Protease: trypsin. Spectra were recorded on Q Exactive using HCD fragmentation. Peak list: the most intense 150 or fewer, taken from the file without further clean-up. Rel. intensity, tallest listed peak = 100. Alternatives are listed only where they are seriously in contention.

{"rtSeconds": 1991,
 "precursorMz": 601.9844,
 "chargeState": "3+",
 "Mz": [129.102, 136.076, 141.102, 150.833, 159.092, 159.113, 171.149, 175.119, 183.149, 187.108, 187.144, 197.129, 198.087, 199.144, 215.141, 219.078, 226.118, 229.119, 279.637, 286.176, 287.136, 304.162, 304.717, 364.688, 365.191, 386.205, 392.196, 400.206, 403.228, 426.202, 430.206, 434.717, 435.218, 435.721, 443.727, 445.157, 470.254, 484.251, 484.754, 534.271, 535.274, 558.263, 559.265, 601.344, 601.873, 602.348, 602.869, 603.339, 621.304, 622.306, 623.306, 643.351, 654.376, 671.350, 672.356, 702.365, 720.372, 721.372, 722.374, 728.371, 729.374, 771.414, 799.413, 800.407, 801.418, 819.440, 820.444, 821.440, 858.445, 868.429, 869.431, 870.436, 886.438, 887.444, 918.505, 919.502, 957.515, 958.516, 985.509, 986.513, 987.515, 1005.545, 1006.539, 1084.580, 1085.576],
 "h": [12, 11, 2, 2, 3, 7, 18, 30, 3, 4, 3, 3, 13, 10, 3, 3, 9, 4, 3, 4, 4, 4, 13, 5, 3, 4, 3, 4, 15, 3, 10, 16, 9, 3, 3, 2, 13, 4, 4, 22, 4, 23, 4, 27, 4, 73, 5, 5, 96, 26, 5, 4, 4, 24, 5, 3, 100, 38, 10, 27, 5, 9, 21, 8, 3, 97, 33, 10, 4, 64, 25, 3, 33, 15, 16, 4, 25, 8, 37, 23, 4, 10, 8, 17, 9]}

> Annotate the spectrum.
175.119,y1 +R
304.162,y2 +E
403.228,y3 +V
534.271,y4 +M
621.304,y5 +S
720.372,y6 +V
819.440,y7 +V
918.505,y8 +V
1005.545,y9 +S
430.206,b4
558.263,b5 +Q
279.637,b5²⁺
671.350,b6 +L
728.371,b7 +G
364.688,b7²⁺
799.413,b8 +A
400.206,b8²⁺
886.438,b9 +S
443.727,b9²⁺
985.509,b10 +V
1084.580,b11 +V
287.136,y2-NH3
386.205,y3-NH3
702.365,y6-H2O
868.429,b9-H2O
434.717,b9-H2O²⁺
484.251,b10-H2O²⁺
643.351,a6
771.414,a8
858.445,a9
957.515,a10
159.113,SV-CO internal
171.149,VV-CO internal
187.108,SV internal
199.144,VV internal
229.119,VE internal
286.176,SVV internal
365.191,b7²⁺ 13C
435.218,b9-H2O²⁺ 13C
435.721,b9-H2O²⁺ 13C2
484.754,b10-H2O²⁺ 13C
535.274,y4 13C
559.265,b5 13C
622.306,y5 13C
623.306,y5 13C2
672.356,b6 13C
721.372,y6 13C
722.374,y6 13C2
729.374,b7 13C
820.444,y7 13C
821.440,y7 13C2
869.431,b9-H2O 13C
870.436,b9-H2O 13C2
887.444,b9 13C
919.502,y8 13C
958.516,a10 13C
986.513,b10 13C
987.515,b10 13C2
1085.576,b11 13C

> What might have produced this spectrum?
SRADQLGASVVVSMVER
How sure: 0.99

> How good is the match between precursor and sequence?
The theoretical m/z is 601.9842, which gives an error of +0.3 ppm.